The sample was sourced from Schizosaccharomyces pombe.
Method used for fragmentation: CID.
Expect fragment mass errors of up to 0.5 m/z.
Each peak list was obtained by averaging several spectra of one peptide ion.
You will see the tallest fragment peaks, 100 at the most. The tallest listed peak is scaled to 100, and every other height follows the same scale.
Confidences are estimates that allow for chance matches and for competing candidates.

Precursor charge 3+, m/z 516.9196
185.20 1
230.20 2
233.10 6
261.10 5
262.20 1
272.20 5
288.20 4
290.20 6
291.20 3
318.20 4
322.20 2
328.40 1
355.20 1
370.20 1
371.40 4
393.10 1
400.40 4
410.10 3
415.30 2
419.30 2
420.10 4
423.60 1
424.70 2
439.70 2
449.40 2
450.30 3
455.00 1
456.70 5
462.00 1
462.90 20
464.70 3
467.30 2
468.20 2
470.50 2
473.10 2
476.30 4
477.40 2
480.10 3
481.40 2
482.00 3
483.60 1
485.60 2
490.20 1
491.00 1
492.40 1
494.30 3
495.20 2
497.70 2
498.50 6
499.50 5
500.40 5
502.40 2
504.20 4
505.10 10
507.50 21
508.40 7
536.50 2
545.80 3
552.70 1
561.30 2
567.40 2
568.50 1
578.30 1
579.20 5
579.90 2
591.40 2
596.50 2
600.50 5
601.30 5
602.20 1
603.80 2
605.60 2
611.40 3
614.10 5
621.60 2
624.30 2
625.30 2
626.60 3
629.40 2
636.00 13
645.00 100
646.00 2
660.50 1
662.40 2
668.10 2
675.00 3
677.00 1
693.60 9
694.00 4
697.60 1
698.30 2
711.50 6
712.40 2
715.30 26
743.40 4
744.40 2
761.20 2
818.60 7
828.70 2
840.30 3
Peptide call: YPPTHLESGSSAFR, near certain, 99%
Chemical formula: C69H101N19O22
Cleavages seen: 4 of 13
Species: Schizosaccharomyces pombe
Residues the ladder does not order: P3-L6, E7-S8, G9-R14
Assigned peaks:
a2+ 233.10
b2+ 261.10
y13+++ 462.90
y6+ 624.30
y12-H2O++ 636.00
y12++ 645.00
y13++ 693.60
y8+ 840.30